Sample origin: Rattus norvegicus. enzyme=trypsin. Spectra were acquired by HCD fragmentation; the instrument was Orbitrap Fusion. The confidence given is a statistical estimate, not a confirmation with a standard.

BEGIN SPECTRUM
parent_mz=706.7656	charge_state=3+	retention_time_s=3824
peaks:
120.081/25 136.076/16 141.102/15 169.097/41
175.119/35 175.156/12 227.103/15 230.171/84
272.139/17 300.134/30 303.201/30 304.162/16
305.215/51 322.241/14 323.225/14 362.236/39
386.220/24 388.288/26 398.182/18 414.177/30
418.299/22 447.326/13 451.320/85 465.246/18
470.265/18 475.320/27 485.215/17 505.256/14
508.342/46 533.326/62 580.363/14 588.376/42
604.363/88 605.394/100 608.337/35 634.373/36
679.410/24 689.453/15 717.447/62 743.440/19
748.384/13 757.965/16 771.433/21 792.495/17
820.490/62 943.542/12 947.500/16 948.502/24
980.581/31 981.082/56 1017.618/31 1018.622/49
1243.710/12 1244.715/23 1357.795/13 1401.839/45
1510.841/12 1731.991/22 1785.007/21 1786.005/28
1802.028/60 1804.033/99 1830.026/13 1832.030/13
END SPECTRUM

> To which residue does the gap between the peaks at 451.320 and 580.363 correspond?
It works out to 129.043, which fits glutamate (E) (residue mass 129.043).

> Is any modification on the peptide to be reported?
Yes, the following: a TMTpro tag on the N-terminus and a TMTpro tag on K13.

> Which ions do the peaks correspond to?
whole tag 305.215; b1 362.236; a2 447.326; y1 451.320; int LNLE 470.265; b2 475.320; y2 580.363; y7^2 588.376; b3 604.363; a4 689.453; b4 717.447; y10^2 757.965; b6 943.542; y9 1401.839

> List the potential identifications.
[TMTpro]-GIEIPEVRLNLEK[TMTpro]
Probability correct: 99%
Alternative assignments: none in contention
Further peaks fit a co-eluting peptide: [TMTpro]-LDTHPAMVTVLEMGAAR [z=3] - y1 175.119; y5 505.256; b2 533.326; b3 634.373; b4 771.433; y9 947.500